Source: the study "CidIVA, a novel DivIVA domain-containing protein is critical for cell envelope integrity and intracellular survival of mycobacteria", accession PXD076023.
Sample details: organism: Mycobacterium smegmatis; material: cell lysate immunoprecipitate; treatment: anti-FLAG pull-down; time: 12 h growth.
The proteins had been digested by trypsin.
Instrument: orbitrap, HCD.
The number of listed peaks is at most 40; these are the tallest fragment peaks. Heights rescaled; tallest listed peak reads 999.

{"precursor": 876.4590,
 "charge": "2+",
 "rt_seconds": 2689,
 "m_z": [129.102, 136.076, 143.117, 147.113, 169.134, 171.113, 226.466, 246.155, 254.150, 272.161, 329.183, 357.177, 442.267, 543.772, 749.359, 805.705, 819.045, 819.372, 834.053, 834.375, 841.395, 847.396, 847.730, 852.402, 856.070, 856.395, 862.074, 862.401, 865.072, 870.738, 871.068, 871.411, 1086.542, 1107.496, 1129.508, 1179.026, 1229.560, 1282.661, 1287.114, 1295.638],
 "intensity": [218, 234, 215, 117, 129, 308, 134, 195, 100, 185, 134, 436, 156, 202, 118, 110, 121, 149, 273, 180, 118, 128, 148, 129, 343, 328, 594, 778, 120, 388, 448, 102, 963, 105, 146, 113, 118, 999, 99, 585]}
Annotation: [(246.155, "y2"), (1086.542, "y10"), (543.772, "y10^2"), (1282.661, "y12"), (171.113, "b2"), (357.177, "b4"), (143.117, "a2"), (329.183, "a4")]
Rank 1: IGADLPVPETADVIDAR
Chance of being right: 0.90
PTMs: none | Precursor mass error: -3.8 ppm | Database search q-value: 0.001 | Stretches of unproven order: I1-G2, A3-D4, P6-V7, P8-D15, A16-R17